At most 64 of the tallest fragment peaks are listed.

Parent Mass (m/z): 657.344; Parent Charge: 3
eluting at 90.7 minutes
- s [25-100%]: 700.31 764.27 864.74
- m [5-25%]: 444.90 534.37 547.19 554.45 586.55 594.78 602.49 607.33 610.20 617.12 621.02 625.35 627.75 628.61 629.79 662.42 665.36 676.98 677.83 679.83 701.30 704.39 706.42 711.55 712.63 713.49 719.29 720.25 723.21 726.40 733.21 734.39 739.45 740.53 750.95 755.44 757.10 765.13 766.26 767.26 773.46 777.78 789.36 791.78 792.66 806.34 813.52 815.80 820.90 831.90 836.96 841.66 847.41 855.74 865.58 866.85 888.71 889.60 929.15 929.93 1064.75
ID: ELSLEVKPADPEQYVPR
Certainty: 99%
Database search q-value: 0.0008 | Neutral mass: 1969.010 Da
Peak annotations:
- y(4), 534.37
- y(5), 662.42
- y(7), 888.71
- y(10) 2+, 586.55
- y(12) 2+, 700.31
- y(13) 2+, 764.27
- y(15) 2+, 864.74
- b(13) 2+, 719.29
- b(5)-H2O, 554.45
- y(7) M+1, 889.60

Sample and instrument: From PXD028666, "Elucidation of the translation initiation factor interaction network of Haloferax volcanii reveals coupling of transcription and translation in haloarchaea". Sampled organism(s): Haloferax volcanii. Sample conditions: material: cytoplasmic extract, nickel affinity eluate; extract: His6-tag co-affinity isolation, tryptic digest. Proteins were subjected to digestion with trypsin. MS2 spectra: CID, acquired on LTQ Orbitrap Velos. Fragments were measured at unit resolution, so match them within 0.5 m/z.